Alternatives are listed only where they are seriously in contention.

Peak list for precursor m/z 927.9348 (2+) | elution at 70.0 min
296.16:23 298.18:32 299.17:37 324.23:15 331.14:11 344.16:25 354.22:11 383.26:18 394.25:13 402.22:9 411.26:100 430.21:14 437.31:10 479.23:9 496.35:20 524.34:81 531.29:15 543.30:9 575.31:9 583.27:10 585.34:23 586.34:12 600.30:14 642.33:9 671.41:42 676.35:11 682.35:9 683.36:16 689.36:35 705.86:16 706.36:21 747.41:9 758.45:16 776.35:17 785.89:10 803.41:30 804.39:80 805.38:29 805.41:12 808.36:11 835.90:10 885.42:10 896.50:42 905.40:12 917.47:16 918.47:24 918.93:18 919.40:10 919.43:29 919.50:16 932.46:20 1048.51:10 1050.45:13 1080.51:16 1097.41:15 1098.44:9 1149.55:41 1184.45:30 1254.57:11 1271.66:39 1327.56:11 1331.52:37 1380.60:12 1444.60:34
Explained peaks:
575.31  y5
676.35  y6
805.38  y7
918.47  y8
1149.55  y10
1050.45  b9
918.93  prec-H2O++
919.40  prec-NH3++
919.43  prec-H2O++ isotope
Peptide matches:
* KM[Oxidation]EDSVGC[Propionamide]LETAEEVK | 0.90
Formula: C75H127N19O31S2
Monoisotopic mass: 1853.8387 Da
Explained intensity: 13%
Cleavages seen: 5 of 15
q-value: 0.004
From protein: Myosin-9 (MYH9, P35579)
Position in protein: 1372-1387
Taxon: Homo sapiens
Observed mass: 1853.855 Da

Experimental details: Taxon: Homo sapiens. Recorded for this sample: material: cerebral cortex; clinical group: chronic traumatic encephalopathy; extract: sarkosyl-insoluble fraction. Digestion enzyme: trypsin. Instrument: timsTOF Pro.